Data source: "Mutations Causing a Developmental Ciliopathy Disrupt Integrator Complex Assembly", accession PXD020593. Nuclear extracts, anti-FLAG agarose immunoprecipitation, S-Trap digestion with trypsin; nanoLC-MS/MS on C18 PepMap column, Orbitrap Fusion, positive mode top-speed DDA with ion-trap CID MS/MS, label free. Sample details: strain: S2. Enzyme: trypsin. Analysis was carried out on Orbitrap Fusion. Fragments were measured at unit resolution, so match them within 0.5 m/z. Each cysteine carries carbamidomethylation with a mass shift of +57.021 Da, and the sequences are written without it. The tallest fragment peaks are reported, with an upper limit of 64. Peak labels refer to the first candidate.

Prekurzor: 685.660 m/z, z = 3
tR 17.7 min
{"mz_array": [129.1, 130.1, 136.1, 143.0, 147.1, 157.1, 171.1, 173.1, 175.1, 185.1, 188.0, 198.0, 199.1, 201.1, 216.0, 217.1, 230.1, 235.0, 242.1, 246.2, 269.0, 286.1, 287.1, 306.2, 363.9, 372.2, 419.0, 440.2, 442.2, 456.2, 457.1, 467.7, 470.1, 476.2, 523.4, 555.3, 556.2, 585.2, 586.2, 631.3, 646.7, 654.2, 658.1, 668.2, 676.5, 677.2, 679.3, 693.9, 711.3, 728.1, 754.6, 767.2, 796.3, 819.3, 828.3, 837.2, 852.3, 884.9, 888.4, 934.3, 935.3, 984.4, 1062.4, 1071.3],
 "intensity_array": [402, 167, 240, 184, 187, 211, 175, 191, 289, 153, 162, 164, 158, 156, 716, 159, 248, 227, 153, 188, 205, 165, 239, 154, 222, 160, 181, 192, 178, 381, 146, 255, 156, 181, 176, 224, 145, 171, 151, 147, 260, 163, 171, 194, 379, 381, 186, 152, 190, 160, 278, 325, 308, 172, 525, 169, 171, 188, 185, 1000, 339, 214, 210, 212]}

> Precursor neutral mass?
From (m/z − 1.00728) × 3 we get 2053.958 Da.

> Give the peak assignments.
[(175.1, "y1"), (456.2, "y4"), (585.2, "y5"), (934.3, "y8"), (467.7, "y8²⁺"), (646.7, "y11²⁺"), (711.3, "y12²⁺"), (828.3, "y14²⁺"), (216.0, "b2"), (287.1, "b3"), (157.1, "y1-H2O"), (198.0, "b2-H2O"), (269.0, "b3-H2O"), (188.0, "a2"), (372.2, "a4"), (819.3, "y14-H2O²⁺ or y7-H2O"), (884.9, "y15²⁺ or b16²⁺"), (457.1, "y4+i"), (935.3, "y8+i")]

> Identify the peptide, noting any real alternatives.
1. NTAIM(+15.99)SEMVQPHDEPAIR (confidence 0.95)